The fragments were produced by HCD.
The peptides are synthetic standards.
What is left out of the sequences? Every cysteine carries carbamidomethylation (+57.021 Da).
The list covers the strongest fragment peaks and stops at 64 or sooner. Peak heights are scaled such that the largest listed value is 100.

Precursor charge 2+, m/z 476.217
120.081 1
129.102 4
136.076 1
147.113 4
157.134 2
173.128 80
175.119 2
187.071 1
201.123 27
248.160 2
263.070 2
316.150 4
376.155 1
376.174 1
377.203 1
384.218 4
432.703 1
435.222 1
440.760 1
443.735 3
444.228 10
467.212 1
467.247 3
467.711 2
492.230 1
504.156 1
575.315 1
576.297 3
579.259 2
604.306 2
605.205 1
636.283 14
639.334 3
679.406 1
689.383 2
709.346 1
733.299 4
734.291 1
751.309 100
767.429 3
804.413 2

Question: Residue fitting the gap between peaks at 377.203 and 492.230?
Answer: The spacing of 115.027 matches aspartate (D), whose residue mass is 115.027.

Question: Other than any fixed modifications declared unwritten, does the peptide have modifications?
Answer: None to report.

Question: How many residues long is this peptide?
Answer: 9 residues in total.

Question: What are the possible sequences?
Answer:
#1 SIDGSDETK [99%]

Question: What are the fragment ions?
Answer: 147.113 y1, 248.160 y2, 377.203 y3, 492.230 y4, 579.259 y5, 636.283 y6, 751.309 y7, 376.155 y7^2, 432.703 y8^2, 201.123 b2, 316.150 b3, 129.102 y1-H2O, 733.299 y7-H2O, 173.128 a2, 467.212 parent-H2O^2

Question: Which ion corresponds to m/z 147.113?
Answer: The signal at m/z 147.113 corresponds to y1, namely the last residue (K), charge 1+.

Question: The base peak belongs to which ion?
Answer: What appears at m/z 751.309 is y7, namely the last 7 residues (DGSDETK), charge 1+.

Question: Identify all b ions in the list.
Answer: b2 and b3.

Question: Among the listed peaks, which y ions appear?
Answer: y1, y2, y3, y4, y5, y6, y7 and y8.